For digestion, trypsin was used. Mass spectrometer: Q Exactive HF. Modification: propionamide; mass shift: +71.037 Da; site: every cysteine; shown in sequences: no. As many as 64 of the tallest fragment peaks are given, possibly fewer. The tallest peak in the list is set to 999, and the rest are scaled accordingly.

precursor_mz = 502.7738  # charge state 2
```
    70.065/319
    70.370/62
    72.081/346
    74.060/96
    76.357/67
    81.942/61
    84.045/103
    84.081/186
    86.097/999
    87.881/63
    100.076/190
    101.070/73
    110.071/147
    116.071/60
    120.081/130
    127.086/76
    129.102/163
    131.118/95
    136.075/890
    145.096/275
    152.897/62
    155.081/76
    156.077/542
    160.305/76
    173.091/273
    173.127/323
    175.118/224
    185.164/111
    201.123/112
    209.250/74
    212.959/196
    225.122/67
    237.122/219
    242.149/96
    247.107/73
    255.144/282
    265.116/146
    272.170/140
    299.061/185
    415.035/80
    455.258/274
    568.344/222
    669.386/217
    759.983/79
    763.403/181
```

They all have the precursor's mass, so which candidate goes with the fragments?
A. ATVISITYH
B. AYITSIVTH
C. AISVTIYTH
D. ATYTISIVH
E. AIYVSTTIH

Selected: D, ATYTISIVH. Ion matches (b and y): 2 for A, 1 for B, 1 for C, 6 for D and 1 for E.

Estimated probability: 0.99
Peak assignments:
imm V	72.081
imm T	74.060
imm L/I	86.097
imm H	110.071
imm Y	136.075
a2	145.096
b2-H2O	155.081
y1	156.077
b2	173.091
int IS-CO	173.127
int IS	201.123
int TY-CO	237.122
int TY-H2O	247.107
y2	255.144
int TY	265.116
y4	455.258
y5	568.344
y6	669.386